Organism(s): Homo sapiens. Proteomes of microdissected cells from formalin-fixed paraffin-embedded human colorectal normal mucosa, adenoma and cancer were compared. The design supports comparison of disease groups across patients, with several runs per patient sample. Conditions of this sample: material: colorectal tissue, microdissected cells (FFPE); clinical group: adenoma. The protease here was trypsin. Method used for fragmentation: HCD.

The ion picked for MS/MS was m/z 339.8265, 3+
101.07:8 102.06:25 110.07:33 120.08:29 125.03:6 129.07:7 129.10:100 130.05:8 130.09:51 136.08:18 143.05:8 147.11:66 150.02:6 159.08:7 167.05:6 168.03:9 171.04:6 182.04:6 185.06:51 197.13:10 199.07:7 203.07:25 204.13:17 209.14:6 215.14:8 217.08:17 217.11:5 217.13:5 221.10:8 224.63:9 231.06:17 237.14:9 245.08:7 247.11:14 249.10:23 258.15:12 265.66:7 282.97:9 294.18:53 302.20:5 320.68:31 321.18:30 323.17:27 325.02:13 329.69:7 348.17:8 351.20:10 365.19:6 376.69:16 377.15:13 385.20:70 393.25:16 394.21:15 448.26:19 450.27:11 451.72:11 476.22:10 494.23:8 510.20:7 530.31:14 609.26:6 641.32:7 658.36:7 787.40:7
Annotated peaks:
mz,ion
101.07,immonium Q
102.06,immonium E
110.07,immonium H
120.08,immonium F
129.10,y1-H2O
130.09,y1-NH3
147.11,y1
197.13,y3^2
203.07,a2
209.14,int HV-CO
217.08,int N[+0.9840]E-CO
231.06,b2
237.14,int HV
245.08,int N[+0.9840]E
265.66,y4^2
294.18,y2
321.18,y5-NH3^2
329.69,y5^2
365.19,int QHV
385.20,y6-H2O^2
393.25,y3
394.21,y6^2
451.72,y7^2
494.23,int EQHV
510.20,int N[+0.9840]EQH
530.31,y4
658.36,y5
787.40,y6
Sequence: DN[+0.9840]EQHVFK
Conf.: firm, 99%
PTMs: deamidation on N2 | Error: +1.3 ppm | Explained intensity: 60% | Backbone bonds with an ion: 7 of 7 | Order not fixed by the main ion series: none